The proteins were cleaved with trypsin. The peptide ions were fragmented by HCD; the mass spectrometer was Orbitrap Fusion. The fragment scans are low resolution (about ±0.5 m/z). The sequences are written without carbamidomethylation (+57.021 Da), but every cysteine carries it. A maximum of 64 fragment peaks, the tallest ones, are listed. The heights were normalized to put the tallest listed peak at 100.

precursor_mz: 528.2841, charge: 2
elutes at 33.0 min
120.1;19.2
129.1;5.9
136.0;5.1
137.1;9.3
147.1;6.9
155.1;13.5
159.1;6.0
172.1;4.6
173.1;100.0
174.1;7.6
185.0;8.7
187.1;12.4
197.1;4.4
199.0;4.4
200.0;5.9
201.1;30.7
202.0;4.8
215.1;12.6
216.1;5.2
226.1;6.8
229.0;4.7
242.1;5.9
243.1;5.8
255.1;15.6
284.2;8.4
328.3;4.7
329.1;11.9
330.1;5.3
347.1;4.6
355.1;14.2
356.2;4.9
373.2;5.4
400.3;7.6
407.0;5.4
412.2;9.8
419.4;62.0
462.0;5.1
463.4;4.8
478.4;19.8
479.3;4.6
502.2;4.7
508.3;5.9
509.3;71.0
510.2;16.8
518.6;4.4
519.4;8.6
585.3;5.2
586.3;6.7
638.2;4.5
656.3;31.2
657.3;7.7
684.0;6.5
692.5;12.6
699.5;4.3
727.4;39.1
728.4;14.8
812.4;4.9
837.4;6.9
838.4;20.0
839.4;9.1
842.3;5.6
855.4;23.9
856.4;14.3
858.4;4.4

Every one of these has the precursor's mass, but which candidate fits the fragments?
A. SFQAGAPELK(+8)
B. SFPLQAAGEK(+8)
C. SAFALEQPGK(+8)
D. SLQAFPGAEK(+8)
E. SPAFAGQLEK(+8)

SLQAFPGAEK(+8), listed as D. Count of matched b and y ions: 2 for A, 4 for B, 2 for C, 13 for D and 4 for E.

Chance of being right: 0.99
Peaks accounted for: 120.1 is immonium F; 137.1 is y1-H2O; 155.1 is y1; 173.1 is a2; 201.1 is b2; 255.1 is y5²⁺; 284.2 is y2; 329.1 is b3; 355.1 is y3; 356.2 is y3 isotope; 400.3 is b4; 412.2 is y4; 419.4 is y8-H2O²⁺; 509.3 is y5; 510.2 is y5 isotope; 519.4 is p-H2O²⁺; 638.2 is y6-H2O; 656.3 is y6; 657.3 is y6 isotope; 727.4 is y7; 728.4 is y7 isotope; 837.4 is y8-H2O; 838.4 is y8-NH3; 839.4 is y8-NH3 isotope; 855.4 is y8; 856.4 is y8 isotope